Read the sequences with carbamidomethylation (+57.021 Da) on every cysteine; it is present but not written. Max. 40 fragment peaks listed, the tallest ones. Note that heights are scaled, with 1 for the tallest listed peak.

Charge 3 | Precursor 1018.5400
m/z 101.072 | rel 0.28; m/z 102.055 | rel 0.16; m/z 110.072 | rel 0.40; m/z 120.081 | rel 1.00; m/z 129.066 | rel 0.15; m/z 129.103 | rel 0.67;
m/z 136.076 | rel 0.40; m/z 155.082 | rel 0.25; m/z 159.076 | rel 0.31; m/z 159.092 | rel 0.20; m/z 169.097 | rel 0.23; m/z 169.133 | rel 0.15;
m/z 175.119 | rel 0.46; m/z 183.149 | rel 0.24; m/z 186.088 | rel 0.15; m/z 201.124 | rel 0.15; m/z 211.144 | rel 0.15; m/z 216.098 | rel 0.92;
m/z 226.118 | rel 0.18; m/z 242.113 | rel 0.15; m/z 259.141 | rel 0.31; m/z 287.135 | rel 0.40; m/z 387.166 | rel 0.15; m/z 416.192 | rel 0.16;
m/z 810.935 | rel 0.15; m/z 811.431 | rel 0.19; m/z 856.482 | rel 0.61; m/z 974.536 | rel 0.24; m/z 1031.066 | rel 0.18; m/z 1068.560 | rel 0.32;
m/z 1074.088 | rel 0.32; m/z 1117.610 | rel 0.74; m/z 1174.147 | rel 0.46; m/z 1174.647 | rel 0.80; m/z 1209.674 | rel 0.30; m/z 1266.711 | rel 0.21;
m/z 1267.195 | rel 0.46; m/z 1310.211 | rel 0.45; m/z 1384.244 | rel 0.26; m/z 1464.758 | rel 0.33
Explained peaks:
175.119	y1 +R
856.482	y8
1068.560	y10 +PD
1464.758	y14
810.935	y15^2 +R
1074.088	y20^2
1117.610	y21^2 +S
1174.147	y22^2 +L
1209.674	y23^2 +A
1310.211	y25^2 +SN
159.076	b2 +TG
216.098	b3 +G
287.135	b4 +A
416.192	b5-H2O
259.141	a4
101.072	internal GA-CO
129.066	internal GA
155.082	internal PG
183.149	internal IP-CO
186.088	internal NA
201.124	internal LS
211.144	internal IP
102.055	Imm-E
110.072	Imm-H
120.081	Imm-F
811.431	y15^2 13C
1174.647	y22^2 13C
Best candidate: TGGAFSNALSSLNVLRPGEIPDAAFIHAAR at M+1 (0.90)
Chemical formula: C135H214N40O41; Theoretical neutral mass: 3051.5890 Da; Matched intensity: 74%; Bonds covered: 13 of 29; Protein's organism: Homo sapiens; Precursor neutral mass: 3052.598 Da (M+1 peak)

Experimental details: The analysed material came from Homo sapiens. Protease used: trypsin. Fragmented by HCD.